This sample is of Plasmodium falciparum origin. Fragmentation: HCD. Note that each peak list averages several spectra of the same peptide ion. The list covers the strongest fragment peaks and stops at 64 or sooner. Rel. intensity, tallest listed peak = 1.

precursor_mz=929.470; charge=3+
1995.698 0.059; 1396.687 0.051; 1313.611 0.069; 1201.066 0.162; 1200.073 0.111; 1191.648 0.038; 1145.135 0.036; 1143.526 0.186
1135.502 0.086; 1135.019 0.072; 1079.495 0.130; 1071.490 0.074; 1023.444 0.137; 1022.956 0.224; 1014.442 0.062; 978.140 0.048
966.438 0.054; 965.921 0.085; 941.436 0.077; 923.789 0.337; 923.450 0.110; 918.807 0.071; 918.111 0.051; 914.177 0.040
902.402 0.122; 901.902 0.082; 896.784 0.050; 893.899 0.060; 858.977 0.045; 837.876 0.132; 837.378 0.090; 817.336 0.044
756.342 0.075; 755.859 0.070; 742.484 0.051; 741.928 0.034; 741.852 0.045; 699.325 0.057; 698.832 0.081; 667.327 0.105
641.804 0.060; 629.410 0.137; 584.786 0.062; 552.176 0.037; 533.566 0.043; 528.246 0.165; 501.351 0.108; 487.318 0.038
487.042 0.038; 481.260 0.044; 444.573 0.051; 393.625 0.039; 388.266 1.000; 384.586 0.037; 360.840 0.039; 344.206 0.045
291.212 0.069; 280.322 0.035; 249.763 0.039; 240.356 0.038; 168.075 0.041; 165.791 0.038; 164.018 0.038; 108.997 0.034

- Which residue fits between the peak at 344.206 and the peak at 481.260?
  A gap of 137.054 fits histidine (H), residue mass 137.059.

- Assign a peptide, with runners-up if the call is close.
  1. [+144.1021]-QAHADHHNINNNYEQNIQIPK[+144.1021]: 0.99

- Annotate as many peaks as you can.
  291.212 -> y1+; 344.206 -> b2+; 388.266 -> y2+; 481.260 -> b3+; 501.351 -> y3+; 528.246 -> b8++; 584.786 -> b9++; 629.410 -> y4+; 641.804 -> b10++; 667.327 -> b5+; 698.832 -> b11++; 699.325 -> b11++ isotope; 742.484 -> y5+; 755.859 -> b12++; 837.378 -> b13++; 837.876 -> b13++ isotope; 901.902 -> b14++; 902.402 -> b14++ isotope; 923.789 -> precursor-NH3+++; 941.436 -> b7+; 965.921 -> b15++; 966.438 -> b15++ isotope; 1014.442 -> b16-NH3++; 1022.956 -> b16++; 1023.444 -> b16++ isotope; 1079.495 -> b17++; 1135.019 -> b18-NH3++; 1135.502 -> b18-NH3++ isotope; 1143.526 -> b18++; 1200.073 -> b19++

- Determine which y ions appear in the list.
  y1, y2, y3, y4 and y5.

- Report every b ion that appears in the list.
  b2, b3, b5, b7, b8, b9, b10, b11, b12, b13, b14, b15, b16, b17, b18 and b19.